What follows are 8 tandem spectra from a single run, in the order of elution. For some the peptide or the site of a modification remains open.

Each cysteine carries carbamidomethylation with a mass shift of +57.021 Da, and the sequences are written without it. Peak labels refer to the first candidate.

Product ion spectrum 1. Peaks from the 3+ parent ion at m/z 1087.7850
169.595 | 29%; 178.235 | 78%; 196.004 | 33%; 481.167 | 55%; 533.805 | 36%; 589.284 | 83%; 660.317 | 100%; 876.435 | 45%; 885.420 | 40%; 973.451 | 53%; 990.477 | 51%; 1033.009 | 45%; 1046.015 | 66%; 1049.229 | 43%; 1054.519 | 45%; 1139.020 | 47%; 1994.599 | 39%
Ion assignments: {"y5": 589.28, "y6": 660.32, "y17-18^2+": 876.44, "y17^2+": 885.42, "y21-98^2+": 1054.52, "y22^2+": 1139.02}
Rank 1: EGDGS(ph)ATTDAAPATS(ph)PKAEEPSKAGDAPSEEK [20%] / EGDGSAT(ph)TDAAPATS(ph)PKAEEPSKAGDAPSEEK [10%] / EGDGSATT(ph)DAAPATS(ph)PKAEEPSKAGDAPSEEK [10%] / EGDGS(ph)ATTDAAPATSPKAEEPS(ph)KAGDAPSEEK [5%] / something unlisted [55%]
Same sequence; the site is what is uncertain.

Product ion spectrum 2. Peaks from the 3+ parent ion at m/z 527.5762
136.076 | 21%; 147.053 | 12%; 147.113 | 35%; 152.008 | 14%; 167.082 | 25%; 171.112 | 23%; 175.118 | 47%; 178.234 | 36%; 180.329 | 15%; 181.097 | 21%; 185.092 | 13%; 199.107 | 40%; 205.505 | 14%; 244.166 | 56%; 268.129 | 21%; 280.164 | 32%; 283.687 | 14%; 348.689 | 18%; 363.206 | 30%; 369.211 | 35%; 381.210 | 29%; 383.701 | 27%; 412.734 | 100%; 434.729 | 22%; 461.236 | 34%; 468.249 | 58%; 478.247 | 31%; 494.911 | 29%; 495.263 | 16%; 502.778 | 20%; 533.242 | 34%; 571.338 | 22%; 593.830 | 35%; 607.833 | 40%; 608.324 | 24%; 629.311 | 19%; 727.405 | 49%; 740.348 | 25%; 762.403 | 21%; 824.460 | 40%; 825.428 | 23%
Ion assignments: {"y1": 147.11, "b2-98": 181.10, "y2": 244.17, "b3-98": 268.13, "b4-98": 381.21, "y7^2+": 412.73, "prec-98^3+": 494.91, "y9-98^2+": 502.78, "y6": 727.41, "y7": 824.46}
Rank 1: T(ph)PSLPT(ph)PPTREPK [60%] / TPS(ph)LPT(ph)PPTREPK [40%]
Same sequence; the site is what is uncertain.

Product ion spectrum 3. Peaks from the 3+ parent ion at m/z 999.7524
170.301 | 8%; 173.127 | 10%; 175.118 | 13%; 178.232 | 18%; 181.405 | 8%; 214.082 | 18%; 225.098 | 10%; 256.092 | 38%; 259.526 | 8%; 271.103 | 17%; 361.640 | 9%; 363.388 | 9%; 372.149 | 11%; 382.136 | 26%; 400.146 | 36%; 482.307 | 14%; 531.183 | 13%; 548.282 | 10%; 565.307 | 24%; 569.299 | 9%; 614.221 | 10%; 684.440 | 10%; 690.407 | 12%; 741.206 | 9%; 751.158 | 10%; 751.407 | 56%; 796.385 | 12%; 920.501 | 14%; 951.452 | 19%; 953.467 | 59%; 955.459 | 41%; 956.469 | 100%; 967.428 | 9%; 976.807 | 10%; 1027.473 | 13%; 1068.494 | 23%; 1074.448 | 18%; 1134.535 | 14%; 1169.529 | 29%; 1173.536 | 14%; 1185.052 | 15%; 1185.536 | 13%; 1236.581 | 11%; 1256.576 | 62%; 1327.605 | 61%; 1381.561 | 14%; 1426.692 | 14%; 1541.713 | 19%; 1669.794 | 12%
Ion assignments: {"y1": 175.12, "b3-98": 214.08, "internal-SH": 225.10, "b4-98": 271.10, "b5-98": 400.15, "b6-98": 531.18, "y4-17": 548.28, "y4": 565.31, "y6": 751.41, "y8": 953.47, "y9": 1068.49, "y21^2+": 1134.54, "y10": 1169.53, "y22^2+": 1185.05, "y11": 1256.58, "y12": 1327.61, "y13": 1426.69, "y14": 1541.71, "y15": 1669.79}
Rank 1: SGS(ph)GEMTSEGSHTKDVASTDSDSVLNYR [55%] / S(ph)GSGEMTSEGSHTKDVASTDSDSVLNYR [40%]
Same sequence; the site is what is uncertain.

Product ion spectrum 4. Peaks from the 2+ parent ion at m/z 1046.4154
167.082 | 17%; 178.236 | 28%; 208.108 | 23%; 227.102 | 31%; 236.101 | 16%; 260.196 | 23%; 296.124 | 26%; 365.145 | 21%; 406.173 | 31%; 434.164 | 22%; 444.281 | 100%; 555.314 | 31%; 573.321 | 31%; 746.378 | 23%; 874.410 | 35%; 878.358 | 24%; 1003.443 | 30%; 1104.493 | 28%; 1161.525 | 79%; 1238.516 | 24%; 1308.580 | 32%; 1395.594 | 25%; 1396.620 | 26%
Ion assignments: {"internal-PE": 227.10, "y2": 260.20, "y4": 444.28, "y5-18": 555.31, "y5": 573.32, "y8": 874.41, "y9": 1003.44, "y10": 1104.49, "y11": 1161.53, "y12": 1308.58, "y13": 1395.59}
Rank 1: ESSS(ph)PESFGTEEGDEPSLK [60%] / ESS(ph)SPESFGTEEGDEPSLK [15%] / ES(ph)SSPESFGTEEGDEPSLK [10%] / something unlisted [15%]
Same sequence; the site is what is uncertain.

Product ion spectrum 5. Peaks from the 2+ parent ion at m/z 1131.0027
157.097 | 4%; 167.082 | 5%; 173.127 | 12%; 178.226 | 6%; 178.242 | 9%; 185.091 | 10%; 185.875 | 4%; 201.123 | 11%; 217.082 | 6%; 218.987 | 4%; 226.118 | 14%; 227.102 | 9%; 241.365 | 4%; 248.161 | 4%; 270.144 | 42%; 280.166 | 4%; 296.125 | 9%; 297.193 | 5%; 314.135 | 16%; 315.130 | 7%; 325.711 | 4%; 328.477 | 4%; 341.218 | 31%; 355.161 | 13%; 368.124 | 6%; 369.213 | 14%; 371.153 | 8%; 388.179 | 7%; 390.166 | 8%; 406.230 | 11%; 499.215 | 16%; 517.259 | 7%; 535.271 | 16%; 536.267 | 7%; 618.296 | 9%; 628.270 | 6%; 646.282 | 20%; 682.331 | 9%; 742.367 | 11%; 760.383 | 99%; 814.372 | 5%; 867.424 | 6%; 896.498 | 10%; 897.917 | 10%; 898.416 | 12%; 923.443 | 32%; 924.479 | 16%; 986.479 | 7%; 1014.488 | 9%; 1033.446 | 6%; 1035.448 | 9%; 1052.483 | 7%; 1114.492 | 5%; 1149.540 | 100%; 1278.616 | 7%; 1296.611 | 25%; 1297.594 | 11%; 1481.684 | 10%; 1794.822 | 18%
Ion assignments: {"internal-PS-28": 157.10, "internal-PS-18": 167.08, "a2": 173.13, "internal-PS": 185.09, "b2": 201.12, "internal-SE": 217.08, "internal-PQ": 226.12, "internal-PE": 227.10, "y2": 248.16, "b3-98": 270.14, "internal-PSE-18": 296.13, "internal-PSE": 314.14, "internal-EGQ": 315.13, "internal-PQE": 355.16, "b3": 368.12, "b4-98": 369.21, "internal-PSEG": 371.15, "internal-PEY": 390.17, "y4": 406.23, "internal-PSEGQ": 499.22, "y5-18": 517.26, "y5": 535.27, "internal-PSEGQF": 646.28, "b7-98": 682.33, "y7-18": 742.37, "y7": 760.38, "b9-98": 867.42, "y16^2+": 897.92, "y16^2+ isotope": 898.42, "y8": 923.44, "b10-98": 1014.49, "y9-17": 1035.45, "y9": 1052.48, "y10": 1149.54, "y11-18": 1278.62, "y11": 1296.61, "y13": 1481.68, "y16": 1794.82}
Rank 1: TVS(ph)VPSEGQFPEYPQEGTTK [95%]
Formula: C96H146N23O38P
Calculated mass: 2259.9937 Da
Cleavages seen: 12 of 19

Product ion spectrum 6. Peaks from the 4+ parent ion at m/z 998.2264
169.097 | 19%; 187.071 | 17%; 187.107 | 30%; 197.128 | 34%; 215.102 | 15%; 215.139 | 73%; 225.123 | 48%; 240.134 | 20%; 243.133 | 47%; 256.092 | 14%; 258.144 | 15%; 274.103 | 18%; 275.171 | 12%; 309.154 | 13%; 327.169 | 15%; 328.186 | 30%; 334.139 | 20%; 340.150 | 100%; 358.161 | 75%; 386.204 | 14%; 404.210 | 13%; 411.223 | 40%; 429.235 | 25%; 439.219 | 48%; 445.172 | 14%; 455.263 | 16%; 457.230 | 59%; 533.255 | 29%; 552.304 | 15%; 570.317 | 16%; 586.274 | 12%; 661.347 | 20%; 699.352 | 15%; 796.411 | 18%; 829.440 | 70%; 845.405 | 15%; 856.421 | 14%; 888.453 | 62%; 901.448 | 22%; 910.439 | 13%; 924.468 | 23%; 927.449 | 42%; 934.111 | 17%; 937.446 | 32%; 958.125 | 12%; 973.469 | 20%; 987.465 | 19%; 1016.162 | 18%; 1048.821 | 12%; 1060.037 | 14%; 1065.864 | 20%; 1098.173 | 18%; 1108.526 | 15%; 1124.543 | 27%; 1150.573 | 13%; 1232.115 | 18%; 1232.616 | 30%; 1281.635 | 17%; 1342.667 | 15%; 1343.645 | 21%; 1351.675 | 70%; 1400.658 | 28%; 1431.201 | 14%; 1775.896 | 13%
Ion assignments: {"internal-AP": 169.10, "internal-GE": 187.07, "internal-DV-28": 187.11, "internal-DV": 215.10, "a2": 215.14, "b2-18": 225.12, "internal-APA": 240.13, "b2": 243.13, "internal-GES-18": 256.09, "y2-17": 258.14, "internal-GES": 274.10, "y2": 275.17, "internal-IDV": 328.19, "internal-EFG": 334.14, "b3-18": 340.15, "b3": 358.16, "y3-18": 386.20, "y3": 404.21, "a4": 429.24, "b4-18": 439.22, "internal-PAASK": 455.26, "b4": 457.23, "y4": 533.26, "b5-18": 552.30, "b5": 570.32, "y5": 661.35, "b6": 699.35, "y15-98^2+": 796.41, "y7": 829.44, "y15^2+": 845.41, "y17-98^2+": 888.45, "y27^3+": 934.11, "y17^2+": 937.45, "y31^3+": 1048.82, "y21-98^2+": 1060.04, "y22-98^2+": 1124.54, "y24-98^2+": 1232.12, "y24-98^2+ isotope": 1232.62, "y12-98": 1281.64, "y26-17^2+": 1343.65, "y27-98^2+": 1351.68, "y27^2+": 1400.66, "y17-98": 1775.90}
Rank 1: EIDVLEFGESAPAASKENSAAPSPGRPQSAS(ph)PAKEEQK [75%] / EIDVLEFGESAPAASKENSAAPSPGRPQS(ph)ASPAKEEQK [15%]
Same sequence; the site is what is uncertain.

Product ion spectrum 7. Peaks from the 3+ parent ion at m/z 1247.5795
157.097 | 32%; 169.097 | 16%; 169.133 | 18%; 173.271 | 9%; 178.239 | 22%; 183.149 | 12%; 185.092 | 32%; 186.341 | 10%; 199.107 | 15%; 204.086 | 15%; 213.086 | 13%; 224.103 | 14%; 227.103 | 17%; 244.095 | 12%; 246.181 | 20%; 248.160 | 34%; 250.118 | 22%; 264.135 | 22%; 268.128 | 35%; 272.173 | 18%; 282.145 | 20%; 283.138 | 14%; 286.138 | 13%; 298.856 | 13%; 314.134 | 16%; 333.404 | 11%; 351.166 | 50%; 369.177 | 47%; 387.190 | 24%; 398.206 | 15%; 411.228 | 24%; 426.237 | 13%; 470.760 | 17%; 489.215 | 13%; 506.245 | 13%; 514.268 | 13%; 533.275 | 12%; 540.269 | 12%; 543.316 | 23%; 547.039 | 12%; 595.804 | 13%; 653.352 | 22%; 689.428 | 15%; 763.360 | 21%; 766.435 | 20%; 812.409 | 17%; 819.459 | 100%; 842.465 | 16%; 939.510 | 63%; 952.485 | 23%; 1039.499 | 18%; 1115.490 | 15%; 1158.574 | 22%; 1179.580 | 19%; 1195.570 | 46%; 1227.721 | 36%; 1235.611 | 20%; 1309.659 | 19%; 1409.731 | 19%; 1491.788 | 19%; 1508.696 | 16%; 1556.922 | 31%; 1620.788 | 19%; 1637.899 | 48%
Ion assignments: {"a2": 157.10, "b2": 185.09, "y2": 248.16, "b3-18": 268.13, "b3": 286.14, "internal-PSE": 314.13, "b4-18": 369.18, "b4": 387.19, "y3": 411.23, "y4": 540.27, "b11-18^2+": 595.80, "y5": 653.35, "y6": 766.44, "y8": 952.49, "y10": 1195.57, "y12": 1409.73, "b13": 1508.70}
Rank 1: SPTTPVDPERQWNLTS(ph)PSEETLNEGEILEYTK [65%] / SPTTPVDPERQWNLTSPS(ph)EETLNEGEILEYTK [15%] / SPTTPVDPERQWNLT(ph)SPSEETLNEGEILEYTK [10%] / something unlisted [10%]
Same sequence; the site is what is uncertain.

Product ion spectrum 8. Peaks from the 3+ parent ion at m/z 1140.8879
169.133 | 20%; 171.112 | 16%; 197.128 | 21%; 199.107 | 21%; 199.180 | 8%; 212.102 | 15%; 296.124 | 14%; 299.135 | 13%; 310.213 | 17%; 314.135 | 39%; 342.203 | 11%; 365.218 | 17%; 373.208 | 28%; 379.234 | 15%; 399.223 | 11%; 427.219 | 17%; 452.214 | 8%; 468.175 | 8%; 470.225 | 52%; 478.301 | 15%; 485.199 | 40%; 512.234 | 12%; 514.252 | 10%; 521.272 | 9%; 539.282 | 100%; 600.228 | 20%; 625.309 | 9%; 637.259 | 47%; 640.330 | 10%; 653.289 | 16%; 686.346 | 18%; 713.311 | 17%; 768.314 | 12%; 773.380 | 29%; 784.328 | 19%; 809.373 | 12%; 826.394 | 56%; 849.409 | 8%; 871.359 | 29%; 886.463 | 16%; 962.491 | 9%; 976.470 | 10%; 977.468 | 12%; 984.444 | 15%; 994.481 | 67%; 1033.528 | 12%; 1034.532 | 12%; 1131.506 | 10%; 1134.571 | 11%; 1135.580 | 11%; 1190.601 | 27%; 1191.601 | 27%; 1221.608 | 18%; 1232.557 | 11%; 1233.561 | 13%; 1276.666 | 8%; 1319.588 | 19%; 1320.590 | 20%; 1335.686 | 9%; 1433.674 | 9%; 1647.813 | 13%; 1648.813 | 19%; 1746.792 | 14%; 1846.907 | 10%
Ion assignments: {"internal-PV-28": 169.13, "internal-PT-28": 171.11, "internal-PV": 197.13, "internal-PT": 199.11, "a2": 199.18, "internal-PN": 212.10, "internal-PTD-18": 296.12, "internal-PNS": 299.14, "internal-PVL": 310.21, "internal-PTD": 314.14, "b3": 342.20, "internal-PAPV": 365.22, "y3": 373.21, "internal-PTDL": 427.22, "internal-PAPVL": 478.30, "internal-PNSGE": 485.20, "internal-PTPTD": 512.23, "internal-PTDLS": 514.25, "y5-98": 539.28, "y5": 637.26, "b6": 640.33, "y6-98": 686.35, "y7-98": 773.38, "y6": 784.33, "b8-17": 809.37, "b8": 826.39, "y7": 871.36, "y8-98": 886.46, "b10-18": 976.47, "y8": 984.44, "b10": 994.48, "y9-98": 1033.53, "y9-98 isotope": 1034.53, "y9": 1131.51, "b12": 1190.60, "b12 isotope": 1191.60, "y11-98": 1221.61, "y10": 1232.56, "y10 isotope": 1233.56, "y11": 1319.59, "y11 isotope": 1320.59, "y15-98": 1647.81, "y15-98 isotope": 1648.81}
Rank 1: ILDPNSGEPAPVLSSPTPTDLSTFLSFPS(ph)PEK [90%]
Formula: C151H235N34O54P
Calculated mass: 3419.6426 Da
Cleavages seen: 13 of 31

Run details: This sample is of Mus musculus origin. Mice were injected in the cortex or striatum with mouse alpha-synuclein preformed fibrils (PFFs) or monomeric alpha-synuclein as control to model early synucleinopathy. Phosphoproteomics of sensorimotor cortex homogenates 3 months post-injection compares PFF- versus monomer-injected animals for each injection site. Sample details: strain: C57; material: sensorimotor cortex homogenate; treatment: alpha-synuclein preformed fibrils; time: 3 months post-injection; extract: phosphopeptide enrichment (PolyMAC). Protein cleavage by trypsin. Instrument = Orbitrap Fusion Lumos; fragmentation = HCD.